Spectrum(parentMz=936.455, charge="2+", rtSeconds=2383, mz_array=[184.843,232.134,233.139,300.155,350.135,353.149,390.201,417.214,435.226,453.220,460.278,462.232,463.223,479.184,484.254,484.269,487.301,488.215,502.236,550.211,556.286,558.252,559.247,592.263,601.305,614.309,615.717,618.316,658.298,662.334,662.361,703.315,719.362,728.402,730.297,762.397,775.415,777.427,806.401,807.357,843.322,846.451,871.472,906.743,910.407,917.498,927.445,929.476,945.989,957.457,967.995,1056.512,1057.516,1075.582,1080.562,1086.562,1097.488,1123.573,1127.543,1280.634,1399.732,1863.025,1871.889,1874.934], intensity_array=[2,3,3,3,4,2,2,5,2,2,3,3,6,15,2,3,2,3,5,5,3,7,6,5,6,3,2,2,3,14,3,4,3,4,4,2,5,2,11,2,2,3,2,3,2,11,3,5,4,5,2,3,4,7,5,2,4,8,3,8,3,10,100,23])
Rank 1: IN(+0.98)AYEAEYAALSDEALK
Confidence: strong
Mods: deamidation on N2
Formula: C83H126N18O31
Calculated monoisotopic mass: 1870.8836 Da
Bonds covered: 9 of 16
Residues the ladder does not order: I1-A3, A6-E7, S12-D13, E14-K17
Peaks accounted for: 300.155 (b3) | 435.226 (a4) | 460.278 (y4) | 463.223 (b4) | 592.263 (b5) | 662.334 (y6) | 775.415 (y7) | 846.451 (y8) | 917.498 (y9) | 927.445 (precursor-H2O²⁺) | 1080.562 (y10) | 1097.488 (b10) | 1280.634 (y12) | 1871.889 (precursor)

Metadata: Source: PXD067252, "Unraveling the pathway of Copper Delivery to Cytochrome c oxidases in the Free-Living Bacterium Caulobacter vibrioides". Sample origin: Caulobacter vibrioides NA1000. Proteolytic enzyme: trypsin. Instrument: timsTOF Pro.